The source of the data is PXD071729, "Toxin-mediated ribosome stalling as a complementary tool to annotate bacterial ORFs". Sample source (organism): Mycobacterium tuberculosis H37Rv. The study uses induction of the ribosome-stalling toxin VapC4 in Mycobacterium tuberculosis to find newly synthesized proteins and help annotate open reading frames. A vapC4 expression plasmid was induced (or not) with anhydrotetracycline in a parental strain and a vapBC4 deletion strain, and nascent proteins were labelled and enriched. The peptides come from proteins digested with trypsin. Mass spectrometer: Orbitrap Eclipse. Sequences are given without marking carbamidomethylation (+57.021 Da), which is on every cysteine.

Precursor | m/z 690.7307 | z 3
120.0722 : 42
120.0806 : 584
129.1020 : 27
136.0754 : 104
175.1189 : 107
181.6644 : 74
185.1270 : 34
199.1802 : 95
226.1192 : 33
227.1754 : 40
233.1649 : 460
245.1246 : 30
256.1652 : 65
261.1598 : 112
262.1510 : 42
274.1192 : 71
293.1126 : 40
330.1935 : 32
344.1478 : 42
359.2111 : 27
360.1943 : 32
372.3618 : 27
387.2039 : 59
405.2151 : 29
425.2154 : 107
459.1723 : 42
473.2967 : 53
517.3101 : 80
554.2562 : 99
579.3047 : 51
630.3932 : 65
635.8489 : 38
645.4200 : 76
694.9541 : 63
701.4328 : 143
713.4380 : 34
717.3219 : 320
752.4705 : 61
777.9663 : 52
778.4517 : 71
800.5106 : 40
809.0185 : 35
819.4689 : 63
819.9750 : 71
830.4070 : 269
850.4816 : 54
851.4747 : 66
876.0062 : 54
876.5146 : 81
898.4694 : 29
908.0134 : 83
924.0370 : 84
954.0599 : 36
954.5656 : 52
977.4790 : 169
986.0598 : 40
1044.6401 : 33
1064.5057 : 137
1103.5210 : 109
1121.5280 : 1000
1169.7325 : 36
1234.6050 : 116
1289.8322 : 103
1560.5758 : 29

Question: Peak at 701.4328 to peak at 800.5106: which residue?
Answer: It works out to 99.0778, which fits valine (V) (residue mass 99.0684).

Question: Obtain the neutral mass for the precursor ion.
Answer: 2069.170 Da, i.e. (m/z − 1.00728) × 3.

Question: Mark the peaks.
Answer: 175.1189 y1 +R | 262.1510 y2 +S | 517.3101 y5 +AAL | 630.3932 y6 +I | 701.4328 y7 +A | 800.5106 y8 +V | 713.4380 y14^2 | 777.9663 y15^2 +E | 851.4747 y16^2 +M[Oxidation] | 908.0134 y17^2 +L | 986.0598 y19^2 +GV | 256.1652 b3 +VGV | 579.3047 b11^2 | 635.8489 b12^2 +L | 245.1246 y2-NH3 | 819.4689 y16-CH4SO^2 | 954.0599 y19-CH4SO^2 | 129.1020 a2 | 819.9750 y16-CH4SO^2+i | 954.5656 y19-CH4SO^2+i

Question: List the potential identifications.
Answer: VGVLM[Oxidation]ETRPSALVAIAALSR
Confidence: 99%

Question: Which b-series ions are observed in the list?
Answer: b3, b11 and b12.

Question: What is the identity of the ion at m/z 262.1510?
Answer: The identity of the m/z 262.1510 peak is y2: the last 2 residues (SR), charge 1+.

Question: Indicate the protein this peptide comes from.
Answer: Possible bifunctional enzyme long-chain acyl-CoA synthase and lipase (Rv1683, O33185), residues 501 to 520.